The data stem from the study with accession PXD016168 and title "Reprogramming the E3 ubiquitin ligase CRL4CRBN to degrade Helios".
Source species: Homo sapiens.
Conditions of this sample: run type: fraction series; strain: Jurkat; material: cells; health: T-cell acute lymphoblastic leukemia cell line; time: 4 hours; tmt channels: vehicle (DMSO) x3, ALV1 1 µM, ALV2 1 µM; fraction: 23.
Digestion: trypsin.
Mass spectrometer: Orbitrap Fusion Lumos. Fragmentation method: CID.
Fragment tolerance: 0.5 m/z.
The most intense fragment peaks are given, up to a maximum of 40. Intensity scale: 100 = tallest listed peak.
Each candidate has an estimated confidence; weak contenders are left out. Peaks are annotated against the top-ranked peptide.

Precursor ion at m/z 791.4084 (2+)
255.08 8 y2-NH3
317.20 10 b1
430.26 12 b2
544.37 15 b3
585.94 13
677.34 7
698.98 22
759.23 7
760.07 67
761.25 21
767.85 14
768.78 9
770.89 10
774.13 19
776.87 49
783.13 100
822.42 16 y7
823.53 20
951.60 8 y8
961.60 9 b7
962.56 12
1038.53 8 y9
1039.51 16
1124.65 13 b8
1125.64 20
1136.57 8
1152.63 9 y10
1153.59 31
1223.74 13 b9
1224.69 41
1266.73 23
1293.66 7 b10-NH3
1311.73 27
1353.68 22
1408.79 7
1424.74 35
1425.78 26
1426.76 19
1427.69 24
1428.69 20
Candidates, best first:
* [TMT6plex]-SLNSENSYVSPR (prob. 99%)
Modifications: a TMT 6/10/11-plex tag on the N-terminus; Calculated mass: 1580.7997 Da; Precursor error: +1.6 ppm; Share of listed intensity explained: 16%; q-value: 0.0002; Source protein: E3 ubiquitin-protein ligase MARCHF7 (MARCHF7, Q9H992); Protein positions: 308-319; Organism: Homo sapiens; Measured neutral mass: 1580.802 Da